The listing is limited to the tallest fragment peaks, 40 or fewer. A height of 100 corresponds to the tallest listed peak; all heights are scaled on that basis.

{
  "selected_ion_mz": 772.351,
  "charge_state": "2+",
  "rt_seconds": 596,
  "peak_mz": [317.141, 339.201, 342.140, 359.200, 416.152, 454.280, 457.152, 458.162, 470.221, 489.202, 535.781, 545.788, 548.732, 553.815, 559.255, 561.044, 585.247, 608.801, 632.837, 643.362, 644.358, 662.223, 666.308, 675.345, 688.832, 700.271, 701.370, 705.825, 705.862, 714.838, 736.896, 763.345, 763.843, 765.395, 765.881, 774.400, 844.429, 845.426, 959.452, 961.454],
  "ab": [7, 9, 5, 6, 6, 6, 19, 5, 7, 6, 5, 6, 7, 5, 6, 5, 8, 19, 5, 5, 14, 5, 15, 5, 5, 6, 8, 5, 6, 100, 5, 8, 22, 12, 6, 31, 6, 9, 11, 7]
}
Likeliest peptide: DPDEKDSNGNLPSR
Probability correct: 99%
PTMs: none | Monoisotopic mass: 1542.6910 Da | Matched intensity: 56% | Bond coverage: 8 of 13 | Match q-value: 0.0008 | Termini: one end was not made by the enzyme | Stretches of unproven order: S7-N8, G9-L11, P12-R14
Peak assignments:
359.20,y3
643.36,y6
844.43,y8
959.45,y9
608.80,y11^2
666.31,y12^2
714.84,y13^2
457.15,b4
585.25,b5
700.27,b6
454.28,y4-H2O
705.83,y13-H2O^2
763.35,precursor-H2O^2
763.84,precursor-NH3^2
470.22,int PDEK

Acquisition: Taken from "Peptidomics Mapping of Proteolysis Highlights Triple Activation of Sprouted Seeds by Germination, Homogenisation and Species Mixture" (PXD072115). The study examines how germination, homogenisation of sprouts and co-incubation of homogenates from different species enhance proteolysis of seed proteins. Peptides released from chickpea, lentil, mung bean and broccoli were profiled in soaked seeds, sprouted seeds, and homogenised sprouts incubated alone or mixed with other species. MS/MS acquired on timsTOF Pro.